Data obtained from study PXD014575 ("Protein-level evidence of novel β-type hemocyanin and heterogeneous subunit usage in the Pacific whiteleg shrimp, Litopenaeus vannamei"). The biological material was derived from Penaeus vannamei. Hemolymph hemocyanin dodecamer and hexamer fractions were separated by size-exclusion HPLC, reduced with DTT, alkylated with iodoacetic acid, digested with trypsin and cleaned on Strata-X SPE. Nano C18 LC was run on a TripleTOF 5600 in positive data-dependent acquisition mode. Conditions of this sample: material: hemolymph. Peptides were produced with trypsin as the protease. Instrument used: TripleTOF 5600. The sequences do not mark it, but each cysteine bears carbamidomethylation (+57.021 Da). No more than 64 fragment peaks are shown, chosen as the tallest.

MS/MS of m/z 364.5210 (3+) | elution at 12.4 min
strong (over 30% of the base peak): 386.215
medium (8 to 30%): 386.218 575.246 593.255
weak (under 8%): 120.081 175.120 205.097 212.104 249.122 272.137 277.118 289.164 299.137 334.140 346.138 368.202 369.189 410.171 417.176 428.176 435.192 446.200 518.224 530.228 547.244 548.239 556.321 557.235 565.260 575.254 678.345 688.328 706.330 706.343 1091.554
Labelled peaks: y1 (175.12) | y2 (289.16) | y3 (386.22) | y5 (556.32) | b2 (277.12) | b4 (435.19) | b6 (593.26) | b7 (706.34) | y2-NH3 (272.14) | y3-H2O (368.20) | y3-NH3 (369.19) | b3-H2O (346.14) | b4-H2O (417.18) | b5-H2O (518.22) | b6-H2O (575.25) | b7-H2O (688.33) | a2 (249.12) | a6 (565.26) | a7 (678.35) | parent (1091.55) | int. PN (212.10) | Imm-F (120.08)
Ranked matches: {"FESATGLPNR": 0.50, "FESATGIPNR": 0.50}
Leucine and isoleucine cannot be told apart here.